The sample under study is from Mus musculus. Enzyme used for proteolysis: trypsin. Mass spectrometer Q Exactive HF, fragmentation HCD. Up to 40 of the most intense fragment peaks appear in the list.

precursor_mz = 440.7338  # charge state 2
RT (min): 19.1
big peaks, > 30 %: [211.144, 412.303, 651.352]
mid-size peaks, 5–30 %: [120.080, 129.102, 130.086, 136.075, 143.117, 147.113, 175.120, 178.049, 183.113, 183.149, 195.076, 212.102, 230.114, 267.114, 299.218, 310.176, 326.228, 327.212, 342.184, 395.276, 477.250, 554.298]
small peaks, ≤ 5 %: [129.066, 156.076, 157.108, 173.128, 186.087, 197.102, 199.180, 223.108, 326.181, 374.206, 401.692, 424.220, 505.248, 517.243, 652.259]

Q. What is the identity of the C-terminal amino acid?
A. Lysine (K)

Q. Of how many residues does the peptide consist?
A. Its length is 7 residues.

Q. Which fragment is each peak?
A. y1 +K (147.113) | y2 +Y (310.176) | y4 +LM (554.298) | y5 +P (651.352) | y5++ (326.181) | b2 +TQ (230.114) | y1-H2O (129.102) | y1-NH3 (130.086) | b2-H2O (212.102) | internal PLM (342.184) | internal PLMY (505.248) | imm(Y) (136.075)

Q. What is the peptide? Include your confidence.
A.
* TQPLMYK (probable, 90%)

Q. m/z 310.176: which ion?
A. The annotation at m/z 310.176 is y2, which stands for the last 2 residues (YK), charge 1+.

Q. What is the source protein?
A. 2-oxoglutarate dehydrogenase complex component E1 (Ogdh, Q60597), residues 522 to 528; the same sequence is also encoded elsewhere (other genes: 1).

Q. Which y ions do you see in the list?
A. y1, y2, y4 and y5.

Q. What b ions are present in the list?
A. b2.